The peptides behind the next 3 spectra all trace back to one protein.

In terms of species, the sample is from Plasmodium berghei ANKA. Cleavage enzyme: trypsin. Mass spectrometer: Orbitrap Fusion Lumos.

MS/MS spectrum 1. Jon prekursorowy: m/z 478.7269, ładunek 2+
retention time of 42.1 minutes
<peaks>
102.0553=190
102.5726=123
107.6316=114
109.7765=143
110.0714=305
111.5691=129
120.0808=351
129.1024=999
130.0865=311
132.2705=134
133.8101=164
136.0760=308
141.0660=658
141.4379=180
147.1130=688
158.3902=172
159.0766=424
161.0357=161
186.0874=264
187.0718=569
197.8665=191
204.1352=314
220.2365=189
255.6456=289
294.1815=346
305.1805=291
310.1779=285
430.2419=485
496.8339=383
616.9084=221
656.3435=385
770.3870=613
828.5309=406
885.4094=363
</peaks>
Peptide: ADNNTFFK
Confidence: secure, 99%
Explained peaks: F immonium at 120.0808; y1-H2O+ at 129.1024; y1-NH3+ at 130.0865; y1+ at 147.1130; a2+ at 159.0766; b2+ at 187.0718; y2+ at 294.1815; y5+ at 656.3435; y6+ at 770.3870; y7+ at 885.4094

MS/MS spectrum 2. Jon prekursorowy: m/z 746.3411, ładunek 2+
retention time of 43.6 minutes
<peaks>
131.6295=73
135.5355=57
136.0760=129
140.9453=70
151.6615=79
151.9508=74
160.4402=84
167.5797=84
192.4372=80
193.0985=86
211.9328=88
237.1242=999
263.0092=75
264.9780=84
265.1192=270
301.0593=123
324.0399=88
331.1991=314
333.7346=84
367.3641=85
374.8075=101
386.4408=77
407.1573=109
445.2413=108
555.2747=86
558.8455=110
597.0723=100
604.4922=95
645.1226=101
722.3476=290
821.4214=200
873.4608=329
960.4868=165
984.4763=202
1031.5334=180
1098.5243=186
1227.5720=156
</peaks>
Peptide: TYENYVNYNPSK
Confidence: secure, 99%
Explained peaks: Y immonium at 136.0760; a2+ at 237.1242; b2+ at 265.1192; y3+ at 331.1991; internal YEN at 407.1573; y4+ at 445.2413; y6+ at 722.3476; y7+ at 821.4214; y8+ at 984.4763; y9+ at 1098.5243; y10+ at 1227.5720

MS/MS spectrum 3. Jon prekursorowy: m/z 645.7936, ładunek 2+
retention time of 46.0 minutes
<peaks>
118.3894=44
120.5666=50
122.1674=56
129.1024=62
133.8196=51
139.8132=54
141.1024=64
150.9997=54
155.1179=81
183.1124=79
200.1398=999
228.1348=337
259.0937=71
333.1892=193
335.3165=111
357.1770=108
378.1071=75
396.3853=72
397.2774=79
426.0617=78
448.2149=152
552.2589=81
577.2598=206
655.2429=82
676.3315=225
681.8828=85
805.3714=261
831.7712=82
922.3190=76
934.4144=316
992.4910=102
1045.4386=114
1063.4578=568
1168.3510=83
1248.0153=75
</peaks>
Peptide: NIEEEVEDASR
Confidence: secure, 99%
Explained peaks: a2+ at 200.1398; b2+ at 228.1348; internal EE at 259.0937; y3+ at 333.1892; b3+ at 357.1770; y4+ at 448.2149; y5+ at 577.2598; y6+ at 676.3315; y7+ at 805.3714; y8+ at 934.4144; y9-H2O+ at 1045.4386; y9+ at 1063.4578

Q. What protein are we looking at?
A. NTF2 domain-containing protein (PBANKA_1019700, A0A509AKT3).

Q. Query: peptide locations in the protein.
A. TYENYVNYNPSK (222-233), NIEEEVEDASR (510-520), ADNNTFFK (532-539).

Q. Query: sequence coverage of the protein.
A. Together they cover 31 out of 1176 residues (3%).